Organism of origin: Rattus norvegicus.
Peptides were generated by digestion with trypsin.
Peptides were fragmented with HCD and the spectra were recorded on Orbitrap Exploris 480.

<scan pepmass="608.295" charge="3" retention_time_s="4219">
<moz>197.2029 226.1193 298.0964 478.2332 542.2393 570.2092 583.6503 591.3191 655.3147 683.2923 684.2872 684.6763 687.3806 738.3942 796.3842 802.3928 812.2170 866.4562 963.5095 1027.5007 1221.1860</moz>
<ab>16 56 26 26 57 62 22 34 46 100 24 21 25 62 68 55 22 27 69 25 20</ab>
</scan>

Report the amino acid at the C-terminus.
R = arginine.

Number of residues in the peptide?
Number of residues: 15.

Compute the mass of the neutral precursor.
Evaluating 3 × (m/z − 1.00728) gives 1821.863 Da.

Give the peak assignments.
542.2393 [y4] | 802.3928 [y6 +FL] | 1027.5007 [y8 +PQ] | 298.0964 [b2 +C[Carbamidomethyl]H] | 570.2092 [b5 +GNT] | 683.2923 [b6 +L] | 796.3842 [b7 +L] | 738.3942 [y6-CH4SO] | 866.4562 [y7-CH4SO] | 963.5095 [y8-CH4SO] | 226.1193 [PQ internal]

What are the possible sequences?
C[Carbamidomethyl]HGNTLLPQFLGM[Oxidation]YR (near certain, 99%)

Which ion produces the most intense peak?
Ion b6 is the peak at m/z 683.2923: the first 6 residues (CHGNTL), charge 1+.

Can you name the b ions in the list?
b2, b5, b6 and b7.

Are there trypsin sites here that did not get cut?
It has none.